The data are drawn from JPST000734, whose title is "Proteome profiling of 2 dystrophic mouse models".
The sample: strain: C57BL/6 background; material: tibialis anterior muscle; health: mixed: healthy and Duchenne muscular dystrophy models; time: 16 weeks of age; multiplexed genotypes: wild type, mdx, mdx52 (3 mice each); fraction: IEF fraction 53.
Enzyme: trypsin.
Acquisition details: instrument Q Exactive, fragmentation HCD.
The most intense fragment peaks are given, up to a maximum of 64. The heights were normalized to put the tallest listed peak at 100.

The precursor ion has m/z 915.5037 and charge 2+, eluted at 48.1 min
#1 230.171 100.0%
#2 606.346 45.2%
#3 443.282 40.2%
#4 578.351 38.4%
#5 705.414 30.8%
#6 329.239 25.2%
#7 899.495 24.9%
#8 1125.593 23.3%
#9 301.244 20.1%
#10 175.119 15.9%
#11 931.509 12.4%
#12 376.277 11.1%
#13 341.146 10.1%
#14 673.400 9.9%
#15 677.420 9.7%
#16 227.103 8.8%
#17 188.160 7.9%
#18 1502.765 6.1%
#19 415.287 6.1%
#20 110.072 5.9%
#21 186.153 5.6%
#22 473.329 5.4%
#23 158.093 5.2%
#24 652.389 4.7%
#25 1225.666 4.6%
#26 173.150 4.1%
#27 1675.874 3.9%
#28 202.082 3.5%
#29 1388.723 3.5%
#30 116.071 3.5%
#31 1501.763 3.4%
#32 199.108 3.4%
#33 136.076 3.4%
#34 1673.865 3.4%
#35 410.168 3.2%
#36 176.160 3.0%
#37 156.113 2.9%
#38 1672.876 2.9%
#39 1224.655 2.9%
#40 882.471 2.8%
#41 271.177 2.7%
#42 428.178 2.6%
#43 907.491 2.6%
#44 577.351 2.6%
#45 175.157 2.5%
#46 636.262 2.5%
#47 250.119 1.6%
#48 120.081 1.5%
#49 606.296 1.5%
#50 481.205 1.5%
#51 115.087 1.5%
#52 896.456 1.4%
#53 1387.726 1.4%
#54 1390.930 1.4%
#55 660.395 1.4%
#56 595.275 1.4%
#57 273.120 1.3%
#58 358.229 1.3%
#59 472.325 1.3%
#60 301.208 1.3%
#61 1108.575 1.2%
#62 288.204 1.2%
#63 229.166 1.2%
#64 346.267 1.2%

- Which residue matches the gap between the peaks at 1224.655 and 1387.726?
  For a gap of 163.071, the match is tyrosine (Y), with residue mass 163.063.

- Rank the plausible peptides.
  1) (+229.16)-VNYVPEPENSALLR (firm)

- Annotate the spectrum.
  136.08 [imm. Y], 158.09 [y1-NH3], 175.12 [y1], 199.11 [internal-PE-CO], 202.08 [internal-NS], 227.10 [internal-PE], 230.17 [intact tag], 271.18 [y2-NH3], 273.12 [internal-NSA], 288.20 [y2], 301.24 [a1], 329.24 [b1], 341.15 [internal-PEN], 415.29 [a2], 428.18 [internal-PENS], 443.28 [b2], 472.33 [y4], 578.35 [a3], 606.35 [b3], 673.40 [y6], 677.42 [a4], 705.41 [b4], 882.47 [y8-NH3], 899.50 [y8], 931.51 [b6], 1125.59 [y10], 1224.66 [y11], 1387.73 [y12], 1501.76 [y13], 1502.77 [y13 13C]

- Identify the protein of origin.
  26S proteasome non-ATPase regulatory subunit 2 (Psmd2, Q8VDM4), residues 237 to 250.

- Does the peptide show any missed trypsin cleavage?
  It has none.